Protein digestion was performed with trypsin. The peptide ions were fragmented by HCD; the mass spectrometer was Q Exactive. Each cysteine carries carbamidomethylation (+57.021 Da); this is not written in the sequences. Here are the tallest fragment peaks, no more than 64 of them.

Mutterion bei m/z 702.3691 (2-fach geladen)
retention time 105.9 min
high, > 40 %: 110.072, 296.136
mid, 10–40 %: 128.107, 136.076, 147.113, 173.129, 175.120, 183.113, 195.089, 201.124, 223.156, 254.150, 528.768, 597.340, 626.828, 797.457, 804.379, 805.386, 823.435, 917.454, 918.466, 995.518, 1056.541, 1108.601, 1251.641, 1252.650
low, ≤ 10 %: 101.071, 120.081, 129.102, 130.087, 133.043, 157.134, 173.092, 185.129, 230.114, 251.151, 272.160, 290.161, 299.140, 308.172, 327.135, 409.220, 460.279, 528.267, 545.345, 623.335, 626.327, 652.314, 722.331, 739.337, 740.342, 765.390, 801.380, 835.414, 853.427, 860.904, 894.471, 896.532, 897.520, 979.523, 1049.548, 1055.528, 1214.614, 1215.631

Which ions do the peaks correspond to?
imm(H)	110.072
imm(Y)	136.076
y1	175.120
b3	296.136
int(GHI)	308.172
b4	409.220
y5	545.345
y11++	623.335
y7	823.435
y8	894.471
y9	995.518
y10	1108.601

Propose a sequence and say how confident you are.
* TGHITAYDLISGR, almost certain

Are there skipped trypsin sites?
No missed cleavages.

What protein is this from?
PMS1 homolog 1, mismatch repair system component (PMS1, A0A8V0YB15, Gallus gallus), residues 553 to 565; number of other genes with the same peptide: 1.

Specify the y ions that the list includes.
y1, y5, y7, y8, y9, y10 and y11.